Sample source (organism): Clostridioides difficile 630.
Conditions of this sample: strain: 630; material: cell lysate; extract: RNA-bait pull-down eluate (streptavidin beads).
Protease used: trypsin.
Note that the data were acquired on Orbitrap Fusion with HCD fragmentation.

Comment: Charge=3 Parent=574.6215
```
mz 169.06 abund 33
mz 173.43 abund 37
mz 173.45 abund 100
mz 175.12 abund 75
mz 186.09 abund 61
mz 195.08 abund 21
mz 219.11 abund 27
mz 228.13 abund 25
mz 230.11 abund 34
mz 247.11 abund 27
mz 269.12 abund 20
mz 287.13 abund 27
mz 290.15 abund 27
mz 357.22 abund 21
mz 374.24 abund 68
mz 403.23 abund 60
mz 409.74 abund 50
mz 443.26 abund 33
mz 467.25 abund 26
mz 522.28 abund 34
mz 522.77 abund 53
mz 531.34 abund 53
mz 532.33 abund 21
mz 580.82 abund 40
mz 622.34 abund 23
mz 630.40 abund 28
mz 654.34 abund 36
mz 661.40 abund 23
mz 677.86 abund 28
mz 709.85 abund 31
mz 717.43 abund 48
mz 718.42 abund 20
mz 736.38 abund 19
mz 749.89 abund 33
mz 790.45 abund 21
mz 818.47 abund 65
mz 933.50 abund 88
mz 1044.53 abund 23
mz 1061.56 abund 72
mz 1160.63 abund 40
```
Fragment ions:
| m/z | ion |
|---|---|
| 175.12 | y1 |
| 290.15 | y2 |
| 403.23 | y3 |
| 630.40 | y5 |
| 717.43 | y6 |
| 818.47 | y7 |
| 409.74 | y7++ |
| 933.50 | y8 |
| 467.25 | y8++ |
| 1061.56 | y9 |
| 1160.63 | y10 |
| 580.82 | y10++ |
| 654.34 | y11++ |
| 186.09 | b2 |
| 287.13 | b3 |
| 1044.53 | y9-NH3 |
| 522.28 | y9-H2O++ |
| 522.77 | y9-NH3++ |
| 622.34 | y11-CH4SO++ |
| 709.85 | y12-NH3++ |
| 169.06 | b2-NH3 |
| 269.12 | b3-H2O |
| 228.13 | int(VQ) |
| 230.11 | int(TQ) |
| 357.22 | int(KID) |
Putative peptide: ANTQM[Oxidation]VQDTSVKIDR - confident, 99%
Formula: C69H120N22O27S
Precursor error: +0.7 ppm
Matched intensity: 66%
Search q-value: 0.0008
From protein: Oxidoreductase (CD630_16230, Q186H7)
Observed mass: 1720.843 Da